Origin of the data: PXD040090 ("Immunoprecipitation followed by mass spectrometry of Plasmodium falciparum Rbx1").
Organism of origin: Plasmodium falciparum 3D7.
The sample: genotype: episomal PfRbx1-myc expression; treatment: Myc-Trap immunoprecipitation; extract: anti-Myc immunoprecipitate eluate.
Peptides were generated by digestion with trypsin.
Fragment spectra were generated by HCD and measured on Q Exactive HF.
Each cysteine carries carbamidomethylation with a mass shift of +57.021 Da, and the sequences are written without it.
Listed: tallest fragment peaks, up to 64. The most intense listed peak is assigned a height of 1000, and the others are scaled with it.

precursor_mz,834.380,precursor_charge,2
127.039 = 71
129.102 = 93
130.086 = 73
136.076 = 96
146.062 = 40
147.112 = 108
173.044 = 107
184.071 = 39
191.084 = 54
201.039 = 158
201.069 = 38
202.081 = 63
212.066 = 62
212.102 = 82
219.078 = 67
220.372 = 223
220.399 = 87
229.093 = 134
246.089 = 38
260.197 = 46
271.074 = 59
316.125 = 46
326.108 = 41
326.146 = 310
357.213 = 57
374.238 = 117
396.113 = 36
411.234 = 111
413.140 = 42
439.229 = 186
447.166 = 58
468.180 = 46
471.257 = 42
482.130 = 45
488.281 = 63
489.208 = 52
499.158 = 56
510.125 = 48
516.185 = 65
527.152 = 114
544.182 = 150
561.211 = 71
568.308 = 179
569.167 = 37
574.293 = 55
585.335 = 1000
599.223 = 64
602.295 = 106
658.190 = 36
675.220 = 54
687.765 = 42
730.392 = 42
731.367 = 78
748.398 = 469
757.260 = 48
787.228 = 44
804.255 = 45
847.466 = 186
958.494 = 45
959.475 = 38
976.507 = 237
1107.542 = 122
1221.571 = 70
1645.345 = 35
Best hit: MSNNNMEVYPNNIK
Posterior probability: 99%
PTMs: none
Calculated mass: 1666.7443 Da
Explained intensity: 71%
Bond coverage: 11 of 13
Order not shown by the fragments: M1-S2
Interpreted peaks: 585.335 y5, 748.398 y6, 326.146 internal PNN, 976.507 y8, 439.229 internal PNNI, 847.466 y7, 568.308 y5-17, 544.182 b5-17, 229.093 internal NN, 1107.542 y9, 374.238 y3, 147.112 y1, 602.295 y10-18^2, 136.076 Imm-Y, 129.102 y1-18, 212.102 internal PN, 731.367 y6-17, 130.086 y1-17, 561.211 b5, 219.078 b2, 488.281 y4, 202.081 internal SN, 447.166 b4, 357.213 y3-17, 675.220 b6-17, 191.084 a2, 489.208 internal YPNN, 260.197 y2, 316.125 internal SNN, 804.255 b7-17, 958.494 y8-18, 471.257 y4-17, 184.071 internal SN-18, 246.089 internal NM, 201.069 b2-18, 959.475 y8-17